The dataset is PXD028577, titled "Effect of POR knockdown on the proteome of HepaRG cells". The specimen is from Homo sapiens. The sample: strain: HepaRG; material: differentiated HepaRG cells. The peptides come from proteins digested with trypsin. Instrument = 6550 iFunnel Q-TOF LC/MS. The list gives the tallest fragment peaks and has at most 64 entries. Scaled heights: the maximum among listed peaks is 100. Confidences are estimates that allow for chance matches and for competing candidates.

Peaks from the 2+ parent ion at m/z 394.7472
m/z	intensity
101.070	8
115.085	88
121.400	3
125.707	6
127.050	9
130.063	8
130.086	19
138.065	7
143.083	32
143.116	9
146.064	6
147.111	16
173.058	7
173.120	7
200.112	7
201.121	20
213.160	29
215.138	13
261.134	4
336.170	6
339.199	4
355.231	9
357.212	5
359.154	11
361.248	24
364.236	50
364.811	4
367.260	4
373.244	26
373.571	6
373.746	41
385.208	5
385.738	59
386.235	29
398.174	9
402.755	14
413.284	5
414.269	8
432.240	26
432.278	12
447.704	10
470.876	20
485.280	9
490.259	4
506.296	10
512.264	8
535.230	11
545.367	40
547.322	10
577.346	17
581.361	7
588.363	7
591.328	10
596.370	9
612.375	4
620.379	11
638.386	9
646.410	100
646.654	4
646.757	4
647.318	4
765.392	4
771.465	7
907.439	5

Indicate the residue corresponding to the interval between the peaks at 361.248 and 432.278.
The match is alanine (A): gap 71.030, residue mass 71.037.

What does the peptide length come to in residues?
Peptide length = 7 residues.

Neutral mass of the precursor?
Neutral mass: 787.480 Da; formula: (m/z − 1.00728) × 2.

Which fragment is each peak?
115.09 [a1], 130.09 [y1-NH3], 143.08 [b1], 147.11 [y1], 215.14 [int. TL], 339.20 [b3-H2O], 357.21 [b3], 361.25 [y3], 385.74 [precursor-H2O^2], 386.24 [precursor-NH3^2], 414.27 [y4-H2O], 432.28 [y4], 545.37 [y5], 646.41 [y6]

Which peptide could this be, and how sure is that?
[Carbamyl]-VTLATLK (85%); alternatively something else (15%)

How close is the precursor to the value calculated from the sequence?
The theoretical m/z is 394.7475, which gives an error of -0.6 ppm.